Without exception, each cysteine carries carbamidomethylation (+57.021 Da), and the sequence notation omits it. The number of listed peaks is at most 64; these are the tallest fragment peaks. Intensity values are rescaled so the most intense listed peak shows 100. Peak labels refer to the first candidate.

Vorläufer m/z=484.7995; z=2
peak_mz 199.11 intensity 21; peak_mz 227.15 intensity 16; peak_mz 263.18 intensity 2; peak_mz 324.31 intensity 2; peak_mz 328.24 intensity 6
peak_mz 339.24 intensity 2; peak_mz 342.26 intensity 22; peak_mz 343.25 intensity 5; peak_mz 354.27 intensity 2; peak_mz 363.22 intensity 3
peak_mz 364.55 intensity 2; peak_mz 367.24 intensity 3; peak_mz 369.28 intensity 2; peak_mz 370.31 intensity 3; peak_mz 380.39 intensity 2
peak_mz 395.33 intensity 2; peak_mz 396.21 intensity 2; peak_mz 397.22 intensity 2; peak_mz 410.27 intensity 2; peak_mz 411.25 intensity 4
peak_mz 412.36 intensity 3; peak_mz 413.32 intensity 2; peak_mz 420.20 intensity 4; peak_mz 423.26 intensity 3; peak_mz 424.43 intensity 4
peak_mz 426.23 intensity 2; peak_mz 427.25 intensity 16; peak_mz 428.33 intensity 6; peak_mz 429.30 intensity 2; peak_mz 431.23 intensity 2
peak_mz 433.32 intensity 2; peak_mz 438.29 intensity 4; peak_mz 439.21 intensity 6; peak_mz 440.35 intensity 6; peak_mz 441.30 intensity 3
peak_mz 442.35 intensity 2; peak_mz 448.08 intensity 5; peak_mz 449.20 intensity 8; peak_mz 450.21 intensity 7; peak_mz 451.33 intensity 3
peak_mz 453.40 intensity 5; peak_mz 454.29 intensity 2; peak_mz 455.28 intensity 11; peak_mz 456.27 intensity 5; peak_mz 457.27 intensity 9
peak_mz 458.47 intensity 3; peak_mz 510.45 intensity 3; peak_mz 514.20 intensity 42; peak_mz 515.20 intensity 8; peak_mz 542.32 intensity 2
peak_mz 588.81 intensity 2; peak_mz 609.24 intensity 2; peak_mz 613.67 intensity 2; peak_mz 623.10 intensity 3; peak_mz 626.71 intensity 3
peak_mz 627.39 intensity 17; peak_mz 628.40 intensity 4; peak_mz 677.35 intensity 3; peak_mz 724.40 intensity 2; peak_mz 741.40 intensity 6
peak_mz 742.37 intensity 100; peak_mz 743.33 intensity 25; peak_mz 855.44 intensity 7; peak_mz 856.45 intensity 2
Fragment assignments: [(328.24, "y2"), (427.25, "y3"), (514.20, "y4"), (627.39, "y5"), (742.37, "y6"), (855.44, "y7"), (227.15, "b2"), (342.26, "b3"), (455.28, "b4"), (542.32, "b5"), (410.27, "y3-NH3"), (724.40, "y6-H2O"), (199.11, "a2"), (515.20, "y4 iso1"), (628.40, "y5 iso1"), (743.33, "y6 iso1"), (856.45, "y7 iso1")]
Assignment: LLDLSVFR[Label:13C(6)] (confident, 99%)
PTMs: a heavy SILAC label on R8
Molecular formula: C39[13C]6H75N11O12
Precursor error: +4.8 ppm
Share of listed intensity explained: 66%
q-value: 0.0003
Taxon: Homo sapiens
Measured neutral mass: 967.584 Da
Residues whose order the peaks leave open: F7-R8

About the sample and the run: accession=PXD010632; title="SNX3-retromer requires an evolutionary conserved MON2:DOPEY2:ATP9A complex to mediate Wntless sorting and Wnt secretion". The sample was taken from Homo sapiens. SILAC-labelled (light/medium/heavy) RPE-1 cells lysed in NP40 buffer; GFP nanotrap immunoisolation; pooled beads eluted in LDS buffer; SDS-PAGE separation; LC-MS/MS on LTQ Orbitrap Velos. Recorded for this sample: strain: RPE-1; material: cell lysate; extract: GFP nanotrap immunoprecipitation; silac channels: GFP (light), GFP-SNX3 (medium), GFP-SNX12 (heavy). The proteins had been digested by trypsin. Tandem mass spectra were obtained on LTQ Orbitrap Velos by means of CID fragmentation. Fragments were measured at unit resolution, so match them within 0.5 m/z.